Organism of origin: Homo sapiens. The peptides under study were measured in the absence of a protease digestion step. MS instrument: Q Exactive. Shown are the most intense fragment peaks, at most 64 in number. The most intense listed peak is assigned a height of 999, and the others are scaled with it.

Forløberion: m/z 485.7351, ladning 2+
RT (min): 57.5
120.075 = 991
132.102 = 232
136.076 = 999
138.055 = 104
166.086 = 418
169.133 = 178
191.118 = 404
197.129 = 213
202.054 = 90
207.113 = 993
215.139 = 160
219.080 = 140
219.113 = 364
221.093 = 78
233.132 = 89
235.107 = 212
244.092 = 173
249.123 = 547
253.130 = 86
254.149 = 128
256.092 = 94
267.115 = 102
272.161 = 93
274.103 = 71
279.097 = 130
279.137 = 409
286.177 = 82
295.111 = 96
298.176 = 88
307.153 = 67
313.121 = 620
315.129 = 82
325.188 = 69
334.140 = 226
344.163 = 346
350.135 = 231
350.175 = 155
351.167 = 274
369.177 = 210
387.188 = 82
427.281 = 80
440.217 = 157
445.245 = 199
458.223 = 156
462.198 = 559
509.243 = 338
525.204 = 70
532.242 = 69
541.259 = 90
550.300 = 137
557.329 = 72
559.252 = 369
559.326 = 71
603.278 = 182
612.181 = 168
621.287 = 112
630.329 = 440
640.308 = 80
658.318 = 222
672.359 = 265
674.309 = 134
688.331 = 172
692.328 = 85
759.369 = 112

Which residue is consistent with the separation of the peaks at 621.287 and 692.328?
The difference is 71.041, which corresponds to alanine (A), residue mass 71.037.

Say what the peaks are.
Imm-Y = 136.076 | a2 = 207.113 | y2 = 279.137 | y7-64 = 672.359 | y1 = 132.102 | b3 = 350.135 | b2 = 235.107 | y4-18 = 445.245 | b6-18 = 603.278 | y2-64 = 215.139 | y3 = 350.175 | b7-18 = 674.309 | ASL-18 internal = 254.149 | b6 = 621.287 | DAS-18 internal = 256.092 | ASL internal = 272.161 | b7 = 692.328 | y3-64 = 286.177 | DASL internal = 387.188 | y6-64 = 557.329 | DAS internal = 274.103

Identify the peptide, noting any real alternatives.
* AYDASLAM(ox)L	near certain

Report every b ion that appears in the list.
b2, b3, b6 and b7.